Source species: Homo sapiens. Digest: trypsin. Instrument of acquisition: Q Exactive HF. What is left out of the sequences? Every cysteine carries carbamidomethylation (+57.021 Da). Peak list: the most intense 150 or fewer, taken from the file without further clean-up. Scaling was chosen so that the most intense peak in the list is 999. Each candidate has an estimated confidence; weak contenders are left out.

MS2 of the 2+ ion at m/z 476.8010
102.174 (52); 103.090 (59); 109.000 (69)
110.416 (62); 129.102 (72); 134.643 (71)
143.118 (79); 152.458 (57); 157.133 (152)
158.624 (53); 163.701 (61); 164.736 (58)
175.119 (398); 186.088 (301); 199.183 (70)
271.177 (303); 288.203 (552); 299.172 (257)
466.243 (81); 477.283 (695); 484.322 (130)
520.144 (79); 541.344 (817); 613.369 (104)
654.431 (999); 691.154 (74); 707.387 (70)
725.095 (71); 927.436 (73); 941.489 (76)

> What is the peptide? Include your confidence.
GGAILGPLVR (prob. 99%)

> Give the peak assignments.
175.12: y1; 484.32: y4; 541.34: y5; 271.18: y5(2+); 654.43: y6; 186.09: b3; 299.17: b4

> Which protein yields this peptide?
Solute carrier family 22 member 12 (SLC22A12, Q96S37), residues 478 to 487.

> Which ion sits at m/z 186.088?
The ion at m/z 186.088 is b3, corresponding to the first 3 residues (GGA), charge 1+.

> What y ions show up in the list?
y1, y4, y5 and y6.

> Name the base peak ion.
That peak, m/z 654.431, is y6: the last 6 residues (LGPLVR), charge 1+.